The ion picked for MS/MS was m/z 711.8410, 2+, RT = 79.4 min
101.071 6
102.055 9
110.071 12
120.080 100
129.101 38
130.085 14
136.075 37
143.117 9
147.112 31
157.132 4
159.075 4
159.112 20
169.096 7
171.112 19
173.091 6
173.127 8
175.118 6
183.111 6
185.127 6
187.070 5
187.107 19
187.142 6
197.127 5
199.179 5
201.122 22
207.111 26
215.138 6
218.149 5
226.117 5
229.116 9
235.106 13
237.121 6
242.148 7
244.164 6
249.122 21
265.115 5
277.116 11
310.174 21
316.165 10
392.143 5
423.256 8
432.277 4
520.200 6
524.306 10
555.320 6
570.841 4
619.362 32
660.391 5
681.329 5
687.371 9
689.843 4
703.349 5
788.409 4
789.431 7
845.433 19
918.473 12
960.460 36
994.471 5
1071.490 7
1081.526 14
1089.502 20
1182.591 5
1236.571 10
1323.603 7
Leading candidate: VSFEDGTYTIYK - high
PTMs: none | Formula: C66H95N13O22 | Monoisotopic mass: 1421.6715 Da | Precursor error: -2.8 ppm | Explained intensity: 68% | Bond coverage: 11 of 11 | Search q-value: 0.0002 | Neutral mass: 1421.667 Da | Order not shown by the fragments: none
Peak identities:
101.071 6 ?
102.055 9 immonium E
110.071 12 ?
120.080 100 immonium F
129.101 38 y1-H2O
130.085 14 y1-NH3
136.075 37 immonium Y
143.117 9 ?
147.112 31 y1
157.132 4 ?
159.075 4 GT internal
159.112 20 a2
169.096 7 b2-H2O
171.112 19 ?
173.091 6 ?
173.127 8 ?
175.118 6 ?
183.111 6 ?
185.127 6 ?
187.070 5 ?
187.107 19 b2
187.142 6 TI-CO internal
197.127 5 TI-H2O internal
199.179 5 ?
201.122 22 ?
207.111 26 SF-CO internal
215.138 6 TI internal
218.149 5 ?
226.117 5 ?
229.116 9 ?
235.106 13 SF internal
237.121 6 TY-CO internal
242.148 7 ?
244.164 6 ?
249.122 21 FE-CO internal
265.115 5 TY internal
277.116 11 FE internal
310.174 21 y2
316.165 10 b3-H2O
392.143 5 FED internal
423.256 8 y3
432.277 4 ?
520.200 6 ?
524.306 10 y4
555.320 6 ?
570.841 4 ?
619.362 32 ?
660.391 5 ?
681.329 5 ?
687.371 9 y5
689.843 4 ?
703.349 5 ?
788.409 4 y6
789.431 7 ?
845.433 19 y7
918.473 12 ?
960.460 36 y8
994.471 5 ?
1071.490 7 y9-H2O
1081.526 14 ?
1089.502 20 y9
1182.591 5 ?
1236.571 10 y10
1323.603 7 y11

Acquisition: Calculus (<10 mg) decalcified with EDTA (Tryps-IN protocol); EDTA supernatant and washed pellet fractions digested with trypsin and Lys-C, C18 StageTip cleanup; LC-MS/MS on Orbitrap Q Exactive Plus. The proteins were cleaved with trypsin. Mass spectrometer: Q Exactive Plus. Fragmentation method: HCD.